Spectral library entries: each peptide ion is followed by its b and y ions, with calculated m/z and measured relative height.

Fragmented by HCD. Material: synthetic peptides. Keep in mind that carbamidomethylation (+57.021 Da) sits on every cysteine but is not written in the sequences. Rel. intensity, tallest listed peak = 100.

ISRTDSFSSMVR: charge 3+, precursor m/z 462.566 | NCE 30
175.119 19 y1+
201.123 3 b2+
203.118 1 y3++
246.634 2 y4++
274.187 16 y2+
287.153 1 b5++
290.150 1 y5++
330.669 3 b6++
357.224 1 b3+
405.228 25 y3+
407.200 2 y7++
447.719 2 b8++
458.272 1 b4+
492.260 66 y4+
573.299 24 b5+
579.292 100 y5+
593.288 4 y10++
636.804 58 y11++
660.331 56 b6+
726.360 8 y6+
807.400 18 b7+
813.392 5 y7+
894.432 3 b8+

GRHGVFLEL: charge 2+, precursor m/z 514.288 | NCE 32
132.102 21 y1+
214.130 5 b2+
254.143 11 b5++
261.145 4 y2+
327.677 57 b6++
351.189 3 b3+
374.229 2 y3+
384.219 42 b7++
408.210 7 b4+
448.741 24 b8++
507.279 50 b5+
620.365 2 y5+
654.347 100 b6+
767.431 53 b7+
896.474 27 b8+

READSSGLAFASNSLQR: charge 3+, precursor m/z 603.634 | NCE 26
175.119 10 y1+
286.151 2 b2+
303.178 10 y2+
352.154 3 b7++
352.688 2 y6++
388.206 4 y7++
408.696 28 b8++
416.262 8 y3+
444.215 43 b9++
461.741 12 y8++
472.215 4 b4+
497.259 3 y9++
503.294 14 y4+
517.749 20 b10++
553.267 10 b11++
559.247 2 b5+
596.783 3 b12++
617.337 24 y5+
646.279 3 b6+
697.321 6 b14++
703.301 64 b7+
704.369 83 y6+
775.406 74 y7+
816.385 52 b8+
887.422 100 b9+
922.474 51 y8+
993.511 18 y9+
1034.490 12 b10+
1105.527 3 b11+

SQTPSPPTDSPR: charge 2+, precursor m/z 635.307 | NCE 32
175.119 2 y1+
216.098 63 b2+
272.172 3 y2+
317.146 26 b3+
336.669 3 y6++
359.204 16 y3+
385.196 81 y7++
428.712 4 y8++
474.231 1 y4+
477.238 15 y9++
527.762 11 y10++
575.278 2 y5+
672.331 16 y6+
769.384 39 y7+
856.416 14 y8+
953.469 100 y9+
1054.516 19 y10+

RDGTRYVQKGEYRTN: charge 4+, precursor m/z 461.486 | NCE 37
133.061 11 y1+
234.108 7 y2+
272.135 27 b2+
293.656 90 b5++
329.157 8 b3+
375.188 73 b6++
387.876 21 b10+++
390.210 18 y3+
424.722 94 b7++
430.204 15 b4+
430.890 7 b11+++
488.752 100 b8++
552.799 36 b9++
553.273 83 y4+
682.315 34 y5+
739.337 90 y6+
867.432 9 y7+

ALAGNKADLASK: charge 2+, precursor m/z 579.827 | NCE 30
147.113 19 y1+
185.128 43 b2+
234.145 31 y2+
256.166 10 b3+
305.182 12 y3+
313.187 5 b4+
418.266 22 y4+
427.230 5 b5+
452.248 25 y9++
487.767 100 y10++
533.293 8 y5+
544.309 40 y11++
604.330 20 y6+
626.362 6 b7+
732.425 9 y7+
741.389 30 b8+
846.468 10 y8+
854.473 8 b9+
903.489 38 y9+
925.510 10 b10+
974.527 69 y10+
1012.542 9 b11+

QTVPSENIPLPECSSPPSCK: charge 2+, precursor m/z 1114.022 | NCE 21
230.114 5 b2+
329.182 9 b3+
513.267 3 b5+
588.281 23 y5+
642.309 3 b6+
675.313 4 y6+
756.352 4 b7+
869.436 35 b8+
922.376 8 y8+
949.935 100 y17++
999.469 11 y18++
1049.993 3 y19++
1079.573 18 b10+
1148.471 40 y10+
1305.668 3 b12+
1358.608 82 y12+
1471.692 6 y13+
1585.735 5 y14+
1639.763 5 b15+
1898.862 12 y17+